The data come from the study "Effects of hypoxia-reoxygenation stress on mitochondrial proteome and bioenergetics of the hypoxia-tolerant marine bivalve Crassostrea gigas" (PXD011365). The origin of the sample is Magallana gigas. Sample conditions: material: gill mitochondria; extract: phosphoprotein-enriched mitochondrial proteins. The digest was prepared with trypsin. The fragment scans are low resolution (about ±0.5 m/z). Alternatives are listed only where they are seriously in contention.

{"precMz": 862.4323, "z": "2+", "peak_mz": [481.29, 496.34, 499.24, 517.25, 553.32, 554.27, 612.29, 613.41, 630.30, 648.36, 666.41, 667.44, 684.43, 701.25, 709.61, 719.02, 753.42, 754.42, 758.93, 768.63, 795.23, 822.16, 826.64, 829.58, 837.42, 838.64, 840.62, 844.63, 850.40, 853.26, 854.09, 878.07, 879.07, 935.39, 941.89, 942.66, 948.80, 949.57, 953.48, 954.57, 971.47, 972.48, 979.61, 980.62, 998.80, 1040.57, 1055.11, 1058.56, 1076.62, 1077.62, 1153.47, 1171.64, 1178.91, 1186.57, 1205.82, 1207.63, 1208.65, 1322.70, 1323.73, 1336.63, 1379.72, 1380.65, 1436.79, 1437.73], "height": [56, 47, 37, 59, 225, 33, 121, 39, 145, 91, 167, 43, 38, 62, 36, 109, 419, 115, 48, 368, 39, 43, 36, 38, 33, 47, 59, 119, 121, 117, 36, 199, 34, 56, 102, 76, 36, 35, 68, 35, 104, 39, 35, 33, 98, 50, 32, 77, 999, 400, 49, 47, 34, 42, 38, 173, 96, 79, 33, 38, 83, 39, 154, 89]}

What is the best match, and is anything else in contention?
1) STVGGDMPLLSLGGYEK - almost certain

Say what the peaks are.
y4 496.34
b6-H2O 499.24
b6 517.25
y5 553.32
y5 M+1 554.27
b7-H2O 630.30
b7 or y6-H2O 648.36
y6 666.41
y6 M+1 667.44
y14²⁺ 719.02
y7 753.42
y7 M+1 754.42
y15²⁺ 768.63
p-H2O²⁺ 853.26
b10-H2O 953.48
b10-H2O M+1 954.57
b10 971.47
b10 M+1 972.48
y9 979.61
b11-H2O 1040.57
b11 1058.56
y10 1076.62
y10 M+1 1077.62
b12 1171.64
y11 1207.63
y11 M+1 1208.65
y12 1322.70
y12 M+1 1323.73
y13 1379.72
y13 M+1 1380.65
y14 1436.79
y14 M+1 1437.73

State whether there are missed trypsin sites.
No site was missed.

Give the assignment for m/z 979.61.
At m/z 979.61 the ion is y9, which denotes the last 9 residues (LLSLGGYEK), charge 1+.

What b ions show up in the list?
b6, b10, b11 and b12.

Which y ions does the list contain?
y4, y5, y6, y7, y9, y10, y11, y12, y13, y14 and y15.